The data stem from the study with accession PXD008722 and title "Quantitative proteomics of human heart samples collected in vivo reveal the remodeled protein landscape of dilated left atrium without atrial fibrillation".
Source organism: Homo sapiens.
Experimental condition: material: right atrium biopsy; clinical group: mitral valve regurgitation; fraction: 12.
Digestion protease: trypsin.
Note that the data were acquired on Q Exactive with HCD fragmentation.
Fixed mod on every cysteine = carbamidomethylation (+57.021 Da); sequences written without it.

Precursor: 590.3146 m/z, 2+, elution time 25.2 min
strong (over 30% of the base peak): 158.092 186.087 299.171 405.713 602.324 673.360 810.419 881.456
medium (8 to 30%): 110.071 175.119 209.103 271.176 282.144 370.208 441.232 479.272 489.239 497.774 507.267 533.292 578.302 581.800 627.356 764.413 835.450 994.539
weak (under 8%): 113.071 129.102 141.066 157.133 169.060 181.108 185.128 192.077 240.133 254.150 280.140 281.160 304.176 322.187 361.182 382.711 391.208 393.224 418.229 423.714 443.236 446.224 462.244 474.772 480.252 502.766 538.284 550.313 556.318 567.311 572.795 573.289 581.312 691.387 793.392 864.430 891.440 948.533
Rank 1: NALAHALQS[+27.9949]AR, highly likely, 90%
Modified residues: formylation on S9; Mass error: -0.8 ppm; Explained intensity: 85%; Bonds covered: 9 of 10; Neutral mass: 1178.615 Da
Ion assignments: 110.071 -> immonium H, 157.133 -> internal-AL-CO, 158.092 -> a2, 169.060 -> b2-NH3, 175.119 -> y1, 181.108 -> internal-AH-CO, 185.128 -> internal-AL, 186.087 -> b2, 209.103 -> internal-AH, 271.176 -> a3, 280.140 -> internal-AHA, 281.160 -> b3-H2O, 282.144 -> b3-NH3, 299.171 -> b3, 322.187 -> internal-LAH, 361.182 -> y3, 370.208 -> b4, 393.224 -> internal-ALAH, 405.713 -> y7++, 441.232 -> y8++, 479.272 -> a5, 489.239 -> y4, 497.774 -> y9++, 507.267 -> b5, 533.292 -> y10++, 578.302 -> b6, 581.312 -> p-H2O++, 581.800 -> p-NH3++, 602.324 -> y5, 673.360 -> y6, 691.387 -> b7, 793.392 -> y7-NH3, 810.419 -> y7, 864.430 -> y8-NH3, 881.456 -> y8, 994.539 -> y9